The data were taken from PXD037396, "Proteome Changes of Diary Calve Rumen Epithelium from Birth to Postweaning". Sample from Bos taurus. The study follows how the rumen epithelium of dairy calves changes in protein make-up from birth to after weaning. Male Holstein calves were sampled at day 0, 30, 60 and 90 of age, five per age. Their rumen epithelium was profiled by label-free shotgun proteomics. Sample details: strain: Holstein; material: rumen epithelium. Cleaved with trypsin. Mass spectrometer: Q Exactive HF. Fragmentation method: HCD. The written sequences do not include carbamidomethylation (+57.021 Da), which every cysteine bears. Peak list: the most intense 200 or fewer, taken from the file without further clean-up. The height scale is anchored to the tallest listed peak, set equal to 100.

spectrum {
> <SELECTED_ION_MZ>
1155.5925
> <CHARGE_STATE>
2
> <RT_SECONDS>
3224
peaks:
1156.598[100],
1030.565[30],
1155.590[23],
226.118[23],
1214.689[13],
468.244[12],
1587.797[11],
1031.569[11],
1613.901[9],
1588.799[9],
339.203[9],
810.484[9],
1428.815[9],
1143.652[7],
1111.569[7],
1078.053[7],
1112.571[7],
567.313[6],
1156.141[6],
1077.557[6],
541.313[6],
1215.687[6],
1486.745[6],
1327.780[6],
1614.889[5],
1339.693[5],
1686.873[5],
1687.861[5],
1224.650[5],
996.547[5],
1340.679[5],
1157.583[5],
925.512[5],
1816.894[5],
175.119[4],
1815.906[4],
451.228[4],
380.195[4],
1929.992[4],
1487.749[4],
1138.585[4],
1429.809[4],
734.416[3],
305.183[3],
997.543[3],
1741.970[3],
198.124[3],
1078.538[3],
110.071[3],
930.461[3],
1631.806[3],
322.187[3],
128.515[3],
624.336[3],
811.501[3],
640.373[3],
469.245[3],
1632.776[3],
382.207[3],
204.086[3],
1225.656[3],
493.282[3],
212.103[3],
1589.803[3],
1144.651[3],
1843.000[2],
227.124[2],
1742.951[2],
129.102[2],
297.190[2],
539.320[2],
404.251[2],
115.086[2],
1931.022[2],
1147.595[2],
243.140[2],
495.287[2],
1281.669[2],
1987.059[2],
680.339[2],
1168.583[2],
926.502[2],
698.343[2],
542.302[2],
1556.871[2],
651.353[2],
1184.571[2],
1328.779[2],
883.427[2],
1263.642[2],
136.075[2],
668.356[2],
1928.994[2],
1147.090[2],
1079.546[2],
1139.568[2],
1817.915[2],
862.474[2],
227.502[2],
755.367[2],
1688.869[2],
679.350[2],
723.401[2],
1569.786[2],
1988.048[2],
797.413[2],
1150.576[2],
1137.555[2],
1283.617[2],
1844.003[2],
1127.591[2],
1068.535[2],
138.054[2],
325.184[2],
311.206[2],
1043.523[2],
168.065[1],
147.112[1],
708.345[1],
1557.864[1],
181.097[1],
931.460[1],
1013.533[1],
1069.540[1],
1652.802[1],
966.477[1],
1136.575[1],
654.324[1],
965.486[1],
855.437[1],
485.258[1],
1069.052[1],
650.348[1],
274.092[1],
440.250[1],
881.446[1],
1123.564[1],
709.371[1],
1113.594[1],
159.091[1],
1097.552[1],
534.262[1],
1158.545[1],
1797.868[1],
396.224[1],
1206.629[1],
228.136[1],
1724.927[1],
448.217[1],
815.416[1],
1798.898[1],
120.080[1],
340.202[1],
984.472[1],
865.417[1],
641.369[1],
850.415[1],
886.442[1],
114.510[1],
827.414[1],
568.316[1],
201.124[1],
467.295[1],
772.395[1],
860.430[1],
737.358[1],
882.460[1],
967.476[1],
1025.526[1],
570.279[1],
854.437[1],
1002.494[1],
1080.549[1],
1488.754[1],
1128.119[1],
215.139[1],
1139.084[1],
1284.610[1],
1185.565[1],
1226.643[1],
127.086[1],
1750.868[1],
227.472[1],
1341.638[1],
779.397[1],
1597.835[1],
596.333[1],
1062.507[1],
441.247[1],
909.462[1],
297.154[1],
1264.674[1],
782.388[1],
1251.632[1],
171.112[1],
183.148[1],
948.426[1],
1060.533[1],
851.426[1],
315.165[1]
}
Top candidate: GVPQIEVTFDIDAN[+0.9840]GIVHVSAK
ID confidence: 0.99
Modifications: deamidation on N14; Elemental formula: C103H164N26O34; Monoisotopic mass: 2309.1903 Da; Precursor error: -8.6 ppm; Backbone bonds with an ion: 17 of 21; Protein match: Stress-70 protein, mitochondrial (HSPA9, Q3ZCH0); Residues whose order the peaks leave open: G1-V2, P3-Q4, G15-I16, S20-A21
Labelled peaks: H immonium (110.07) | F immonium (120.08) | a2 (129.10) | y1 (147.11) | y2-NH3 (201.12) | y3 (305.18) | int VPQ (325.18) | int PQI (339.20) | b4 (382.21) | y4 (404.25) | a5 (467.30) | int PQIE (468.24) | int PQIE isotope (469.25) | b5 (495.29) | y5 (541.31) | int PQIEV (567.31) | int PQIEV isotope (568.32) | b6 (624.34) | y6 (640.37) | int PQIEVT (668.36) | b7 (723.40) | y8 (810.48) | y9 (925.51) | y10 (996.55) | y10 isotope (997.54) | b10-H2O (1068.54) | y20-NH3^2 (1069.05) | b10-H2O isotope (1069.54) | y20^2 (1077.56) | y20^2 isotope (1078.05) | y11 (1111.57) | y11 isotope (1112.57) | prec-NH3^2 (1147.09) | prec-NH3^2 isotope (1147.60) | y12-H2O (1206.63) | y12 (1224.65) | y12 isotope (1225.66) | y13 (1339.69) | y14 (1486.75) | y14 isotope (1487.75) | y14 2nd isotope (1488.75) | y15-H2O (1569.79) | y15 (1587.80) | y15 isotope (1588.80) | y15 2nd isotope (1589.80) | b16-H2O (1652.80) | y16 (1686.87) | y17-H2O (1797.87) | y17-NH3 (1798.90) | y17 (1815.91) | y17 isotope (1816.89) | y18 (1928.99) | y18 isotope (1929.99)